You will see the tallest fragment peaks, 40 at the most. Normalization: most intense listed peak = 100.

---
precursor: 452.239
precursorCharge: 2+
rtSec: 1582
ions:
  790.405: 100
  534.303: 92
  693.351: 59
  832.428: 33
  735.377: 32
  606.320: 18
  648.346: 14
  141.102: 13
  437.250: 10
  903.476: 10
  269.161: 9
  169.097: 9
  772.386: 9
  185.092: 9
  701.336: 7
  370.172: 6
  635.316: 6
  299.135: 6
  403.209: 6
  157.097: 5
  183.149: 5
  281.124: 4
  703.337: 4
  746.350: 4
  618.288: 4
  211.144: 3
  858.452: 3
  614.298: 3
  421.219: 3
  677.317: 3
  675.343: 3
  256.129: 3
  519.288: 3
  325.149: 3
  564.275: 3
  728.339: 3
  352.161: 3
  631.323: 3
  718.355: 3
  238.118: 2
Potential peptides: {"APSNPPAHL": "99%"}
Modifications: none; Backbone bonds with an ion: 7 of 8; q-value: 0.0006; Protein match: Sialic acid-binding Ig-like lectin 5 (SIGLEC5, O15389); Residues: 271-279; Residues the ladder does not order: H8-L9
Marked peaks: 269.161 (y(2)), 437.250 (y(4)), 534.303 (y(5)), 648.346 (y(6)), 735.377 (y(7)), 832.428 (y(8)), 169.097 (b(2)), 256.129 (b(3)), 370.172 (b(4)), 564.275 (b(6)), 635.316 (b(7)), 631.323 (y(6)-NH3), 718.355 (y(7)-NH3), 238.118 (b(3)-H2O), 352.161 (b(4)-H2O), 618.288 (b(7)-NH3), 141.102 (a(2)), 157.097 (PS-CO internal), 185.092 (PS internal), 281.124 (PSN-H2O internal), 299.135 (PSN internal), 403.209 (PPAH internal)
Likely also present: LPSSGRSSL [z=2] - 211.144 (b(2)), 519.288 (y(5)), 606.320 (y(6)), 693.351 (y(7)), 790.405 (y(8))

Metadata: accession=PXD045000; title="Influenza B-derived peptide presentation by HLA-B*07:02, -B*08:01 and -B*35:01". Sample organism: Homo sapiens. Experimental condition: strain: C1R.B*07:02; material: B-lymphoblastoid cells; genotype: transfected with HLA-B*07:02; treatment: uninfected; extract: HLA class I peptides immunopurified with W6/32 antibody; fraction: pool 8. These are peptides measured without any protease digest. The instrument was Q Exactive.